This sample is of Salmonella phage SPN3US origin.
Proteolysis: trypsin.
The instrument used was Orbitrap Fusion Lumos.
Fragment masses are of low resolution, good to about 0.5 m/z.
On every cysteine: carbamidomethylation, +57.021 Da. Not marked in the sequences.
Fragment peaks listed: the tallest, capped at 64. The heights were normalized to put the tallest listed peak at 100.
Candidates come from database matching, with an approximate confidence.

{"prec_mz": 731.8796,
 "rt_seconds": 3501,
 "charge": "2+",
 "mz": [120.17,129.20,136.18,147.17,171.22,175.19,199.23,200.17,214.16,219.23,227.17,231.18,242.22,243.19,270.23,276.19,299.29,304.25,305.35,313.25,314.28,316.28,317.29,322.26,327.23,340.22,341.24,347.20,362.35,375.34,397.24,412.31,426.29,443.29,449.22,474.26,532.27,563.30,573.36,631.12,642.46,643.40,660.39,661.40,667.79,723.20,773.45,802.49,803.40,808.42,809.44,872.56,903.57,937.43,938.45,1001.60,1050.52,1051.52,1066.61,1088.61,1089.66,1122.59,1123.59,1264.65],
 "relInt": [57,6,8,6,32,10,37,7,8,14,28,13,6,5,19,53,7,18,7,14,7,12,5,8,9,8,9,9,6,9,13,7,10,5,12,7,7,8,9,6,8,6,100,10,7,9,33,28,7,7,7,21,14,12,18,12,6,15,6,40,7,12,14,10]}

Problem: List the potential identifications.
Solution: {"GAFVSEVLPNSGSAK": 0.99}

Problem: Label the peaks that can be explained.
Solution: {"Imm-F": 120.17, "y1": 147.17, "b3": 276.19, "a4": 347.20, "y4": 362.35, "b4": 375.34, "y5": 449.22, "b6-H2O": 573.36, "y7-H2O": 642.46, "y7": 660.39, "y7 13C": 661.40, "parent-H2O^2": 723.20, "y8": 773.45, "y9": 872.56, "y10": 1001.60, "y11": 1088.61, "y11 13C": 1089.66}

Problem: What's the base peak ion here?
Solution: At m/z 660.39: y7, corresponding to the last 7 residues (PNSGSAK), charge 1+.